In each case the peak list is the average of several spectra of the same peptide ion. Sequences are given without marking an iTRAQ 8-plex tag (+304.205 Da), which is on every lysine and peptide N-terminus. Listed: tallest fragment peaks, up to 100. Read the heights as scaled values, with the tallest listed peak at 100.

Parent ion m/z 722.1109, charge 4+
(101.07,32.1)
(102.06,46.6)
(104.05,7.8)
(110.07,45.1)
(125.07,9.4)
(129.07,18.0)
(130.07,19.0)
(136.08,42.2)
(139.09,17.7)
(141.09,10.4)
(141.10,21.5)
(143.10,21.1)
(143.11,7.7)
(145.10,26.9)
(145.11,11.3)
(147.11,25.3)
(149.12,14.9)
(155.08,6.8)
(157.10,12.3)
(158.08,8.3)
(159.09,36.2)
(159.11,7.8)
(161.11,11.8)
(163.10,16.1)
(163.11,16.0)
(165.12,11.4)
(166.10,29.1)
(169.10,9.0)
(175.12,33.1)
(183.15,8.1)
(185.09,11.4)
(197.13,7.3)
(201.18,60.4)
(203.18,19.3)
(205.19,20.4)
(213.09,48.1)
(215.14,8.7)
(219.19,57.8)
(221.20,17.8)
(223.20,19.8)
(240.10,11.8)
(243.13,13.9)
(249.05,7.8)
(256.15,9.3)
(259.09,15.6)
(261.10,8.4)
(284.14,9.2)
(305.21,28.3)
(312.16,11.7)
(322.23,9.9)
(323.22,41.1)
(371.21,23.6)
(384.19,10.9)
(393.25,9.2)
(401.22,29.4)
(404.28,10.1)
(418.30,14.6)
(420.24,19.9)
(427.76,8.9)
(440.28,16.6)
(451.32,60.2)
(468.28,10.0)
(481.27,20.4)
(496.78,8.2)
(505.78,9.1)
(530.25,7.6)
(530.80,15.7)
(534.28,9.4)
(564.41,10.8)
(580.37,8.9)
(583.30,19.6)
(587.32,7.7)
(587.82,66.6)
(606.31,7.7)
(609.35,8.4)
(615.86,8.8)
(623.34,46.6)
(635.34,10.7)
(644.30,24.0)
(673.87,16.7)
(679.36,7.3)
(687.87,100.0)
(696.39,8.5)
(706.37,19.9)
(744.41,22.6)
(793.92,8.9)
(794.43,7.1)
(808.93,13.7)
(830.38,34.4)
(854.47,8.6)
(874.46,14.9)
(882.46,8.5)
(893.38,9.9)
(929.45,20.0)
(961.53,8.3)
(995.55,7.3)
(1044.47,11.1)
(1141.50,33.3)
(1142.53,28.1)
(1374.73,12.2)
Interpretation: ERLEEVNAELEQPDVWNEPER
Match probability: 0.99
Lower-ranked matches: none close
Modifications: only the fixed ones
Cleavages seen: 14 of 20
Protein's organism: Escherichia coli
Order not shown by the fragments: E1-E5, Q12-P13, P19-E20
Ions assigned: 101.07: Imm-Q | 102.06: Imm-E | 159.09: Imm-W | 175.12: y1 | 305.21: tag ion | 312.16: int PDV | 384.19: y3-17 | 401.22: y3 | 481.27: b5^2+ | 530.25: y4 | 530.80: b6^2+ | 587.82: b7^2+ | 623.34: b8^2+ | 644.30: y5 | 679.36: b9-17^2+ | 687.87: b9^2+ | 744.41: b10^2+ | 808.93: b11^2+ | 830.38: y6 | 929.45: y7 | 961.53: b5 | 1044.47: y8 | 1374.73: b9

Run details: The sample analysed here came from Escherichia coli. Method used for fragmentation: HCD.